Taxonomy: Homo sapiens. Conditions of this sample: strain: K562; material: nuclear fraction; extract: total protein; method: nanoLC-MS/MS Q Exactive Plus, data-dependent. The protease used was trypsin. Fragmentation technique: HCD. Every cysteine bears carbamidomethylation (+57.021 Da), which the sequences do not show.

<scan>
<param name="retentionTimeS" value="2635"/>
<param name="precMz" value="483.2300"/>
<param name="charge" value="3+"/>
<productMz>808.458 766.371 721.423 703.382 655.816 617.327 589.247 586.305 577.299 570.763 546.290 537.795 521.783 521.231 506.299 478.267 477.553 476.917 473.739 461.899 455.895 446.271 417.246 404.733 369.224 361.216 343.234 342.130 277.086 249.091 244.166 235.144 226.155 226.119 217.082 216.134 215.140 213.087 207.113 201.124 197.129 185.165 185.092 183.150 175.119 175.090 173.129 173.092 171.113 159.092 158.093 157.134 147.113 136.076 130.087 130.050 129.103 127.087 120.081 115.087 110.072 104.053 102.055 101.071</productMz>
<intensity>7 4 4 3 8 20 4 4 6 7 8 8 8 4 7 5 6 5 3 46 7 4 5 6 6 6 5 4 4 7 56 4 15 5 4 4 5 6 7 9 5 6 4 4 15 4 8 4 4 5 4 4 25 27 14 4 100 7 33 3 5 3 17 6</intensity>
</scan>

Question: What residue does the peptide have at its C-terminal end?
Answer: Lysine (K)

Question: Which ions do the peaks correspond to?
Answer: y1 +K at 147.113, y2 +P at 244.166, y3 +V at 343.234, y4 +Y at 506.299, y6 +SK at 721.423, y6++ at 361.216, y7 +S at 808.458, y7++ at 404.733, y8++ +F at 478.267, y9++ +S at 521.783, y10++ +E at 586.305, b2 +M(ox)E at 277.086, y1-H2O at 129.103, y1-NH3 at 130.087, y2-H2O at 226.155, y10-H2O++ at 577.299, b2-CH4SO at 213.087, b3-CH4SO at 342.130, a2 at 249.091, parent-CH4SO+++ at 461.899, parent-NH3+++ at 477.553, immonium E at 102.055, immonium M at 104.053, immonium F at 120.081, immonium Y at 136.076

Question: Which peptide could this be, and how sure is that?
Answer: M(ox)EESFSSKYVPK
How sure: 0.99

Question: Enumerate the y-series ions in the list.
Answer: y1, y2, y3, y4, y6, y7, y8, y9 and y10.

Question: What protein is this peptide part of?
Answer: Lamina-associated polypeptide 2, isoforms beta/gamma (TMPO, P42167), residues 382 to 393.

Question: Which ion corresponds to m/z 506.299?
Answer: For m/z 506.299, the assignment is y4: the last 4 residues (YVPK), charge 1+.

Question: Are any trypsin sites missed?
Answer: 1, namely after K8.